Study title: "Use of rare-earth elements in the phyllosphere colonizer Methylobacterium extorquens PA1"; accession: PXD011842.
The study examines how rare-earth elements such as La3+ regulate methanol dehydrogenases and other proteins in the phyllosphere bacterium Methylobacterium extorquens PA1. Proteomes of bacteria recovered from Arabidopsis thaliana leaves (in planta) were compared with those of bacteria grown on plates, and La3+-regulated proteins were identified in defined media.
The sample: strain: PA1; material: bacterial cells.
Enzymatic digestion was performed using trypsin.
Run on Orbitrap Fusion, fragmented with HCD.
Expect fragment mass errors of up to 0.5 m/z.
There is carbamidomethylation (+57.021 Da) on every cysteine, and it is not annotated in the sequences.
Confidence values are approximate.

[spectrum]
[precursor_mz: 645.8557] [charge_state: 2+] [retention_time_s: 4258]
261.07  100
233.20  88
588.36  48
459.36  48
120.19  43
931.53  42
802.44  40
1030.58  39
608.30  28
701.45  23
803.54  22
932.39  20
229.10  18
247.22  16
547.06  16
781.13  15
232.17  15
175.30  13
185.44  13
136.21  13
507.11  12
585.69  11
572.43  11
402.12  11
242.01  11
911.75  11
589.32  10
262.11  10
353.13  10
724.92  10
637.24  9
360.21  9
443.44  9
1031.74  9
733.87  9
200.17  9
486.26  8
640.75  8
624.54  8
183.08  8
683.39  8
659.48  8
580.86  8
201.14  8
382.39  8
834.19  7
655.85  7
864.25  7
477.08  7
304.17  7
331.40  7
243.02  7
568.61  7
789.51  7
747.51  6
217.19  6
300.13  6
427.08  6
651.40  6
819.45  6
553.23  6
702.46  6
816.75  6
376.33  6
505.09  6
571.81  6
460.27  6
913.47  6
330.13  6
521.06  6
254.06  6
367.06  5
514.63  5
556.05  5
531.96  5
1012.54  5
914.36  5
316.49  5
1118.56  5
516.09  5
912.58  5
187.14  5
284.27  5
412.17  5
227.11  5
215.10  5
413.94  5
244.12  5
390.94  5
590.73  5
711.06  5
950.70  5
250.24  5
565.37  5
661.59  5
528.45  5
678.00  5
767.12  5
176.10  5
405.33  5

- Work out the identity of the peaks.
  [(175.30, "y1"), (232.17, "y2"), (459.36, "y5"), (588.36, "y6"), (701.45, "y7"), (802.44, "y8"), (931.53, "y9"), (1030.58, "y10"), (261.07, "b2"), (360.21, "b3"), (215.10, "y2-NH3"), (683.39, "y7-H2O"), (913.47, "y9-H2O"), (1012.54, "y10-H2O"), (572.43, "b5-H2O"), (233.20, "a2"), (120.19, "F immonium"), (460.27, "y5 isotope"), (589.32, "y6 isotope"), (702.46, "y7 isotope"), (803.54, "y8 isotope"), (932.39, "y9 isotope"), (1031.74, "y10 isotope")]

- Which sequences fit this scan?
  LFVETLEGGIGR
Certainty: high